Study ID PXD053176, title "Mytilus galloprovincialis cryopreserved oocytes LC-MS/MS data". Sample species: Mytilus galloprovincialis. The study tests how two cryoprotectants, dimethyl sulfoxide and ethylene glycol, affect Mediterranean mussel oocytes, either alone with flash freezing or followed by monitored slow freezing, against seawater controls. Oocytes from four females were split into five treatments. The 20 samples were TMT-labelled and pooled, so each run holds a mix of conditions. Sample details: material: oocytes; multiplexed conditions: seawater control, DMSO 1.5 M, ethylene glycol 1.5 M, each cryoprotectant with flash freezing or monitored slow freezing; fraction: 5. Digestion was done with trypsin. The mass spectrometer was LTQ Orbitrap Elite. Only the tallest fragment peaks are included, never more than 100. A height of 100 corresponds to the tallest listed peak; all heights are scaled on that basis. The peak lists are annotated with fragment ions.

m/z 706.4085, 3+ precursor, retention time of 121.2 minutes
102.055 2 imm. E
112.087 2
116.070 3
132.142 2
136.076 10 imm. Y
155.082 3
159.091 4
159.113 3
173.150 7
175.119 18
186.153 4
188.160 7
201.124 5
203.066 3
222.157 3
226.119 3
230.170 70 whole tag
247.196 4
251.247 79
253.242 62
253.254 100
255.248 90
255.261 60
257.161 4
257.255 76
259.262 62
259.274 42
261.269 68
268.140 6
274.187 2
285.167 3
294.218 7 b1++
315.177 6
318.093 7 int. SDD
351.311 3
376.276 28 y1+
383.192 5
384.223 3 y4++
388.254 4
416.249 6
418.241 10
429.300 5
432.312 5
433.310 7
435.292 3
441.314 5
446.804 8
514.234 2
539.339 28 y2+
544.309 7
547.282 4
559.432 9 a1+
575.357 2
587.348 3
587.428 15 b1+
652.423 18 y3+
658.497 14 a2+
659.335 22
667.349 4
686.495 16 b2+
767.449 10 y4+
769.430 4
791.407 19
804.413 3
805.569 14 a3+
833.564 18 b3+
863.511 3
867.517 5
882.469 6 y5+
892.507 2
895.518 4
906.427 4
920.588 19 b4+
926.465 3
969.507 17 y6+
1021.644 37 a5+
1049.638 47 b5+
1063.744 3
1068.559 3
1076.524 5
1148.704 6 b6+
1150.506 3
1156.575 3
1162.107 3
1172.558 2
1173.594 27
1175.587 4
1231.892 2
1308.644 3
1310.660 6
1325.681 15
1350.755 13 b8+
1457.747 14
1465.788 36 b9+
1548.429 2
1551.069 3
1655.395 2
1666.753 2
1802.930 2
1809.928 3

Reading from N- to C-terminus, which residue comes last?
That is lysine (K).

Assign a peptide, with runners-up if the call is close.
[TMT6plex]-K[TMT6plex]VFSEVSDDLYK[TMT6plex] (99%)
Likely co-fragmented peptide: [TMT6plex]-WQDQRPGLDMIEGSVR (3+), giving y1+ 175.12, y2+ 274.19, y4+ 418.24, b2+ 544.31, y5+ 547.28, b3+ 659.34, y7+ 791.41, y11+ 1173.59, b9+ 1325.68, y13+ 1457.75